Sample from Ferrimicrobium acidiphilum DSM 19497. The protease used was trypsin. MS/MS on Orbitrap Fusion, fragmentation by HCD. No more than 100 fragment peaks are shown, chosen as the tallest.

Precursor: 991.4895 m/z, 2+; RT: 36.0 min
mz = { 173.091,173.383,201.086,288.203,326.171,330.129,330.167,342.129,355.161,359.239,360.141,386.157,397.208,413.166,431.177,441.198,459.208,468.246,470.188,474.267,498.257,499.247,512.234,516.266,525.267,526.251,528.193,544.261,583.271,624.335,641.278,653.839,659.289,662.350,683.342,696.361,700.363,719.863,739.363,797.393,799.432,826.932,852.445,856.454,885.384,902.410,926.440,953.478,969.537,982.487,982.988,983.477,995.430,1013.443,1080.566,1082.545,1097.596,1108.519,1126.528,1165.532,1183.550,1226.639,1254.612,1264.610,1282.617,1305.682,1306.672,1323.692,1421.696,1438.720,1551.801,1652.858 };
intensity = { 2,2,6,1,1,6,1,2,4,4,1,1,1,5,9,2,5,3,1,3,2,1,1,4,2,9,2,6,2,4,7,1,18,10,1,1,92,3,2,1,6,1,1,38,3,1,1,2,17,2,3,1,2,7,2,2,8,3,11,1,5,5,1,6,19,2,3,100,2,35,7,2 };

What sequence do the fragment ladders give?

The precursor ion (m/z 991.4895, charge 2+) has a neutral mass of 1980.964 Da.

For the y series, read from the C-terminus and start from water plus a proton (19.018):
y2 288.203: +269.185 = possibly L/I + R (order not shown)
y3 359.239: +71.036 = A
y4 474.267: +115.028 = D
y6 700.363: +226.096 = possibly E + P (order not shown)
y7 799.432: +99.069 = V
y8 856.454: +57.022 = G
y9 969.537: +113.083 = L/I
y10 1097.596: +128.059 = Q
y11 1226.639: +129.043 = E
y12 1323.692: +97.053 = P
y13 1438.720: +115.028 = D
y14 1551.801: +113.081 = L/I
y15 1652.858: +101.057 = T
What is left from the last y ion to MH+: 329.11 = a gap, not read here

The b series is read from the N-terminus and starts from a proton (1.007):
b2 201.086: +200.079 = possibly A + E (order not shown)
b3 330.129: +129.043 = E
b4 431.177: +101.048 = T
b5 544.261: +113.084 = L/I
b6 659.289: +115.028 = D
b8 885.384: +226.095 = possibly E + P (order not shown)
b9 1013.443: +128.059 = Q
b10 1126.528: +113.085 = L/I
b11 1183.550: +57.022 = G
b12 1282.617: +99.067 = V

These steps get as far as [200.079 Da]ETLDPEQLGV[226.096 Da]DA[269.185 Da], leaving the gaps open. Each L may be isoleucine.

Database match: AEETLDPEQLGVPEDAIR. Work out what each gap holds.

200.079: AE, 200.080 by calculation
226.096: PE, 226.095 by calculation
269.185: IR, 269.185 by calculation
Whole peptide: calculated 1980.964 Da, measured 1980.964.

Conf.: 0.99
Identified fragments: 288.203 (y2), 359.239 (y3), 474.267 (y4), 700.363 (y6), 799.432 (y7), 856.454 (y8), 969.537 (y9), 1097.596 (y10), 1226.639 (y11), 1323.692 (y12), 662.350 (y12^2), 1438.720 (y13), 719.863 (y13^2), 1551.801 (y14), 1652.858 (y15), 826.932 (y15^2), 201.086 (b2), 330.129 (b3), 431.177 (b4), 544.261 (b5), 659.289 (b6), 885.384 (b8), 1013.443 (b9), 1126.528 (b10), 1183.550 (b11), 1282.617 (b12), 683.342 (y6-17), 1080.566 (y10-17), 1305.682 (y12-18), 1306.672 (y12-17), 653.839 (y12-17^2), 1421.696 (y13-17), 413.166 (b4-18), 526.251 (b5-18), 641.278 (b6-18), 995.430 (b9-18), 1108.519 (b10-18), 1165.532 (b11-18), 1264.610 (b12-18), 173.091 (a2), 516.266 (a5), 982.487 (p-18^2), 326.171 (int(LDP)), 330.167 (int(TLD)), 342.129 (int(DPE)), 355.161 (int(PEQ)), 360.141 (int(EET)), 441.198 (int(VPED)), 459.208 (int(ETLD)), 468.246 (int(PEQL)), 470.188 (int(DPEQ)), 525.267 (int(PEQLG)), 624.335 (int(PEQLGV)), 982.988 (p-18^2+i)